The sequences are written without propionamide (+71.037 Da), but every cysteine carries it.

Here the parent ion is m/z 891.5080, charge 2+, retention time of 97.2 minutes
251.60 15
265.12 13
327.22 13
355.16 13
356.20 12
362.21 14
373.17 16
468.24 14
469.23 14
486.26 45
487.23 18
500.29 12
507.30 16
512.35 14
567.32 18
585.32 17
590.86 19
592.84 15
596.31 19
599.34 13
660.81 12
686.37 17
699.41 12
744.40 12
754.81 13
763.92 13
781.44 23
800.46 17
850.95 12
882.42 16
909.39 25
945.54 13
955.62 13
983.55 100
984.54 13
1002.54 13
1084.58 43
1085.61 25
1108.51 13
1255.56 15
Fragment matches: y9 = 983.55, y10 +T = 1084.58, y11^2 +L = 599.34, b4 = 373.17, b5 +I = 486.26, b6 +V = 585.32, b4-18 = 355.16, b5-18 = 468.24, b6-18 = 567.32, b8-18 = 781.44
First choice: GTVDIVLTPLVAEALDR (confidence 90%)
Modifications: none
Elemental formula: C79H136N20O26
Monoisotopic mass: 1780.9935 Da
Explained intensity: 40%
Source protein: Bridge-like lipid transfer protein family member 1 (BLTP1, Q2LD37)
Position in protein: 1623-1639
Organism: Homo sapiens

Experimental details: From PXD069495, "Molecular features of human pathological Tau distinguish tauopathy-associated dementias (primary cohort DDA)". The sample material stems from Homo sapiens. The proteins had been digested by trypsin. Measured on timsTOF Pro.